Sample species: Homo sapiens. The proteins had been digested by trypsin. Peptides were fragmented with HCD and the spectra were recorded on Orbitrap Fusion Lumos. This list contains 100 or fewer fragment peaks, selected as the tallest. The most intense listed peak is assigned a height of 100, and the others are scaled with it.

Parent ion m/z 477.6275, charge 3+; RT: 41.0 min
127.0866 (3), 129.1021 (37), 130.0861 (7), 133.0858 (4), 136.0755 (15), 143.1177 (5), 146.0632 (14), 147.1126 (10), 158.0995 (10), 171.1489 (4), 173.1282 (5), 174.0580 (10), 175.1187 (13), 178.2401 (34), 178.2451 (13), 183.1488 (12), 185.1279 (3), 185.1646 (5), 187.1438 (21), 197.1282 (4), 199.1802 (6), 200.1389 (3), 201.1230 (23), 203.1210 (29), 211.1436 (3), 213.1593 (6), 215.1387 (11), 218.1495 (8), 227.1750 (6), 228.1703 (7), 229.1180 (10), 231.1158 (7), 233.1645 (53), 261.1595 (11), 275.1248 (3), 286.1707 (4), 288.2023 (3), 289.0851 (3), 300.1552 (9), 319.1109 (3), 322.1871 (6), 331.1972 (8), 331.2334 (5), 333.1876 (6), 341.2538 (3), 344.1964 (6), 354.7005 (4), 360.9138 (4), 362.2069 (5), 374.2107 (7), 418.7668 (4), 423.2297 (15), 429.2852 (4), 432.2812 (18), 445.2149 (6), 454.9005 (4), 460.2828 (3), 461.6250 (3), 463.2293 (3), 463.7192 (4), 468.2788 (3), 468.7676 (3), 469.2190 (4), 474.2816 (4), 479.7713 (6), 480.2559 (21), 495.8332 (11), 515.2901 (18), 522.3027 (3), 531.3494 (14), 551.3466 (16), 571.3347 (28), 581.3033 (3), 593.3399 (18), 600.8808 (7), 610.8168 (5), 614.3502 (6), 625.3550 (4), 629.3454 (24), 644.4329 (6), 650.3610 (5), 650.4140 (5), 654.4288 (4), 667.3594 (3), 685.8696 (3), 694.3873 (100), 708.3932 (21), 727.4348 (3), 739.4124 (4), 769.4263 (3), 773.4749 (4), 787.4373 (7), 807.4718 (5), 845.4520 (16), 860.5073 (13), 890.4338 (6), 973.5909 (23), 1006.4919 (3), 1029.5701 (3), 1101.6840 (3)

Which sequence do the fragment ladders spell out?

The precursor ion at m/z 477.6275 carries charge 3+, so its neutral mass is 1429.861 Da.

y series, read from the C-terminus, starting from water plus a proton (19.018):
y1 147.1126: +128.0948 = K
y2 218.1495: +71.0369 = A
y3 331.2334: +113.0839 = L/I
y4 432.2812: +101.0478 = T
y5 531.3494: +99.0682 = V
y6 644.4329: +113.0835 = L/I
y7 773.4749: +129.0420 = E
y8 860.5073: +87.0324 = S
y9 973.5909: +113.0836 = L/I
y10 1101.6840: +128.0931 = K
How far from the last y ion to MH+? 329.18 = a gap of unknown composition

The b series is read from the N-terminus and starts from a proton (1.007):
b2 231.1158: +230.1085 = a gap, perhaps E + T, or M + V
b(n) 787.4373: +556.3215 = a gap of unknown composition

The complement of y 1101.6840 lies 99.08 from b 231.1158: V

From these steps alone: <gap 230.1085>VKLSELVTLAK. Each L may be isoleucine.

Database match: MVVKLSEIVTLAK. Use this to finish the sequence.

MV weighs 230.109, for the gap of 230.1085.
The peptide's calculated mass is 1429.858 Da.

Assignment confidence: very strong, 99%
Peaks accounted for: 129.1021 = y1-H2O; 203.1210 = a2; 201.1230 = y2-NH3; 973.5909 = y9; 432.2812 = y4; 551.3466 = y10 2+; 531.3494 = y5; 860.5073 = y8; 147.1126 = y1; 218.1495 = y2; 130.0861 = y1-NH3; 787.4373 = b7; 231.1158 = b2; 600.8808 = y11 2+; 644.4329 = y6; 331.2334 = y3; 650.4140 = y12 2+; 773.4749 = y7; 1101.6840 = y10; 769.4263 = b7-H2O; 200.1389 = y2-H2O; 341.2538 = internal VKL